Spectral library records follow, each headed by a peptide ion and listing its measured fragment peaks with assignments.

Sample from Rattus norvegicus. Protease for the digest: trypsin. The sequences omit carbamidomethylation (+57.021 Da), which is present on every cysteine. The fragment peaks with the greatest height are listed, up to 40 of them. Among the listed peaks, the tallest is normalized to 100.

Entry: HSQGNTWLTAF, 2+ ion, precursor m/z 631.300
1. 101.071  11 Imm-Q
2. 110.071  80 Imm-H
3. 120.081  59 Imm-F
4. 129.102  12
5. 130.065  29
6. 130.086  6
7. 132.081  7
8. 136.075  19
9. 145.097  37 internal TA-CO
10. 147.112  7
11. 159.091  100 Imm-W
12. 166.086  56 y1+
13. 173.092  31 internal TA
14. 173.128  7
15. 175.118  7
16. 187.086  14
17. 197.128  17 internal LT-H2O
18. 215.138  7 internal LT
19. 223.155  10
20. 225.097  16 b2+
21. 237.123  23 y2+
22. 251.149  14
23. 294.144  6
24. 305.134  7
25. 313.137  6 b6++
26. 353.156  5 b3+
27. 366.179  6
28. 383.173  8
29. 383.206  6
30. 392.179  9
31. 397.171  7 b7-H2O++
32. 524.219  16 b5+
33. 529.239  7
34. 597.272  6 a6+
35. 607.256  23 b6-H2O+
36. 625.267  45 b6+
37. 783.350  8 a7+
38. 793.333  11 b7-H2O+
39. 811.345  23 b7+
40. 1007.464  6 b9-H2O+
Reliability: 99%